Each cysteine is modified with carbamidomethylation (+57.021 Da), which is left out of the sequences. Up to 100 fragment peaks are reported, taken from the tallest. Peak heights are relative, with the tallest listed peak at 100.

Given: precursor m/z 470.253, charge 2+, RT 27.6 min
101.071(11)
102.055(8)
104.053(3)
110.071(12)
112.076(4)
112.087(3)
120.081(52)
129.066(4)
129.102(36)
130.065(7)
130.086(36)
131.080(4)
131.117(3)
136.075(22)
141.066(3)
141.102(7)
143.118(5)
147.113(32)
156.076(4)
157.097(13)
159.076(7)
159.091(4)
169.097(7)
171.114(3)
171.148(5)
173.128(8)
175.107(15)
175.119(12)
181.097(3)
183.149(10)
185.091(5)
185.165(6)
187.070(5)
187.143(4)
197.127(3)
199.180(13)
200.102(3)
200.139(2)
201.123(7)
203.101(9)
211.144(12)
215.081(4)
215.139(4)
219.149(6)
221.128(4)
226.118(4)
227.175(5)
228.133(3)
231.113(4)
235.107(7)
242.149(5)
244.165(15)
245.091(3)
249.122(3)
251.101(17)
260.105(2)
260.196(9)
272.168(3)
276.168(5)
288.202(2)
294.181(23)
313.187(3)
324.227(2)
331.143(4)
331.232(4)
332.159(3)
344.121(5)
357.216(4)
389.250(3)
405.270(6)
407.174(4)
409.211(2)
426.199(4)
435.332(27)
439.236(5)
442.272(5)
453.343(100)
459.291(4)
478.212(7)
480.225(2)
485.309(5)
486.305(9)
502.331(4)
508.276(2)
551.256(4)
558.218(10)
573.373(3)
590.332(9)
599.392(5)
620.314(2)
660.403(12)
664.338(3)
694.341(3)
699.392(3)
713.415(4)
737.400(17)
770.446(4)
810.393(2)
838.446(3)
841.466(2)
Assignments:
ion	m/z
y1+	147.113
y2+	260.196
y3+	331.232
y4+	459.291
y5+	590.332
y6+	737.400
y7+	838.446
b2+	203.101
y1-H2O+	129.102
y1-NH3+	130.086
b2-H2O+	185.091
b3-H2O+	332.159
a2+	175.107
internal QAI	313.187
internal MQA	331.143
internal FMQ	407.174
internal FMQA	478.212
imm. Q	101.071
imm. M	104.053
imm. F	120.081
Proposed sequence: TTFMQAIK (0.99)
Mods: none
Molecular formula: C42H70N10O12S
Calculated mass: 938.4895 Da
Backbone bonds with an ion: 7 of 7
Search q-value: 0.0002

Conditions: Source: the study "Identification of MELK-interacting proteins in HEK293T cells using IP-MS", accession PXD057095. The sample derives from Homo sapiens. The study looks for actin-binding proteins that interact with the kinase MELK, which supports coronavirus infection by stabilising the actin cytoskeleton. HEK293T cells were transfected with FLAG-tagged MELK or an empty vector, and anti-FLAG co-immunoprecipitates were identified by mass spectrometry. Sample details: strain: HEK293T; material: cell lysate; extract: anti-FLAG immunoprecipitate, 3×FLAG peptide eluate; time: 48 h after transfection. Proteolysis: trypsin. MS instrument: Q Exactive HF | fragmentation: HCD.